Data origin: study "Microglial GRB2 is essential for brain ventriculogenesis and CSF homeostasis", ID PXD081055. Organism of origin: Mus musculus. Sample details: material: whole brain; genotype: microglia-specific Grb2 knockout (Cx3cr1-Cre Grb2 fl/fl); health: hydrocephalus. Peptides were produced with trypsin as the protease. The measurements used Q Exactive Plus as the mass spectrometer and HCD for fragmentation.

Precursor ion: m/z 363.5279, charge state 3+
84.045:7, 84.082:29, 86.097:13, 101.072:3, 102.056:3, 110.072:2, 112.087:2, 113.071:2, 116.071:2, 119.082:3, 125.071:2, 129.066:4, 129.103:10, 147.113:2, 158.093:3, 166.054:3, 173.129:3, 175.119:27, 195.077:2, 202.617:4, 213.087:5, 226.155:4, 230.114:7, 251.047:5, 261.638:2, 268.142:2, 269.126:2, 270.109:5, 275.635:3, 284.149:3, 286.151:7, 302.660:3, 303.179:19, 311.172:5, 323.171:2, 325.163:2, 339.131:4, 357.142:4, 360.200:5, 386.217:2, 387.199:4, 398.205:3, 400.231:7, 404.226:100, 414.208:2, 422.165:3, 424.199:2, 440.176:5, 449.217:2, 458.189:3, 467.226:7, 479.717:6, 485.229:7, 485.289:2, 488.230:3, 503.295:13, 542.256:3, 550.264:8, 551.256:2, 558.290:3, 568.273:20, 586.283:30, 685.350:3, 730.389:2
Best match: KPDGSTVTQR
Chance of being right: 99%
Modifications: none
Elemental formula: C44H77N15O17
Backbone bonds with an ion: 6 of 9
Protein match: Pyridoxal kinase (Pdxk, Q8K183)
Residues: 209-218
Protein's organism: Mus musculus
Observed mass: 1087.562 Da
Order not shown by the fragments: K1-P2, D3-G4, S5-T6
Annotation:
mz,ion
84.045,Q-NH3 immonium
84.082,K-NH3 immonium
101.072,Q immonium
112.087,R-NH3 immonium
158.093,y1-NH3
175.119,y1
202.617,y3++
213.087,internal-PD
226.155,b2
230.114,internal-TQ
270.109,internal-PDG
286.151,y2-NH3
303.179,y2
323.171,b3-H2O
357.142,internal-PDGS
386.217,y3-H2O
387.199,y3-NH3
398.205,b4
404.226,y3
449.217,b9-NH3++
458.189,internal-PDGST
467.226,b5-H2O
485.289,y4-H2O
503.295,y4
558.290,a6
568.273,b6-H2O
586.283,b6
685.350,b7
730.389,y7-H2O